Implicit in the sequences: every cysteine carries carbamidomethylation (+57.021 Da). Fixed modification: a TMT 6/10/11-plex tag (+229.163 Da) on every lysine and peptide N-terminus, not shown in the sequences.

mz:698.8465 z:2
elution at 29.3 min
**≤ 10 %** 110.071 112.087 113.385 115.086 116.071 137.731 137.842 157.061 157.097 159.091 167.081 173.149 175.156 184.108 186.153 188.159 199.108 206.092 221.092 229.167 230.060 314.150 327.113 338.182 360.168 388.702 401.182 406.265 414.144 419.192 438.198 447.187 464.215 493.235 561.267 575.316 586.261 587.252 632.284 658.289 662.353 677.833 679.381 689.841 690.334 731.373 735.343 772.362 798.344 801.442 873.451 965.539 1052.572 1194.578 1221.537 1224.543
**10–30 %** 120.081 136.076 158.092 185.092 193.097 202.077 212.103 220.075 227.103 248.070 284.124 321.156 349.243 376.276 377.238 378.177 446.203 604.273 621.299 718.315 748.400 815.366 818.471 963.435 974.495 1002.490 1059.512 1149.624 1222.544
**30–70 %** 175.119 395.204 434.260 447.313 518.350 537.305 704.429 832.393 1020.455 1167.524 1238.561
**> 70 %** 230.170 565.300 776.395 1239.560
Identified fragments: 112.087 [R-NH3 immonium], 120.081 [F immonium], 136.076 [Y immonium], 158.092 [y(1)-NH3], 175.119 [y(1)], 184.108 [internal-PN-CO], 193.097 [internal-GY-CO], 199.108 [internal-PE-CO], 212.103 [internal-PN], 221.092 [internal-GY], 227.103 [internal-PE], 230.170 [intact tag], 284.124 [internal-PEG], 321.156 [y(2)-NH3], 338.182 [y(2)], 349.243 [a(1)], 377.238 [b(1)], 378.177 [y(3)-NH3], 395.204 [y(3)], 406.265 [a(2)], 434.260 [b(2)], 438.198 [internal-PNPE], 447.187 [internal-PEGY], 537.305 [a(3)], 565.300 [b(3)], 604.273 [y(5)-NH3], 621.299 [y(5)], 662.353 [b(4)], 689.841 [p-H2O^2], 690.334 [p-NH3^2], 718.315 [y(6)-NH3], 735.343 [y(6)], 748.400 [a(5)], 776.395 [b(5)], 815.366 [y(7)-NH3], 832.393 [y(7)], 873.451 [b(6)], 963.435 [y(8)], 974.495 [a(7)], 1002.490 [b(7)], 1020.455 [y(9)], 1059.512 [b(8)]
Possible peptides:
  FGMPNPEGYR (secure, 99%)
Formula: C60[13C]4H94N15[15N]O17S; Theoretical neutral mass: 1395.6808 Da; Error: -1.7 ppm; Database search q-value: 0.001; Order taken from the database: none

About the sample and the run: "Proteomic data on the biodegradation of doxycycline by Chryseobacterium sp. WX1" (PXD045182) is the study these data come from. Sample origin: Chryseobacterium sp. P567. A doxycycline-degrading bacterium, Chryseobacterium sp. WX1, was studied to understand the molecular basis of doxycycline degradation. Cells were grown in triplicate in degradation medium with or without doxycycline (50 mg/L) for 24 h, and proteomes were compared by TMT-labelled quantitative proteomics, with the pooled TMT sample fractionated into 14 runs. Conditions of this sample: strain: WX1; material: cells; time: 24 h; medium: doxycycline degradation medium. For digestion, trypsin was used. The measurements used Orbitrap Exploris 480 as the mass spectrometer and HCD for fragmentation.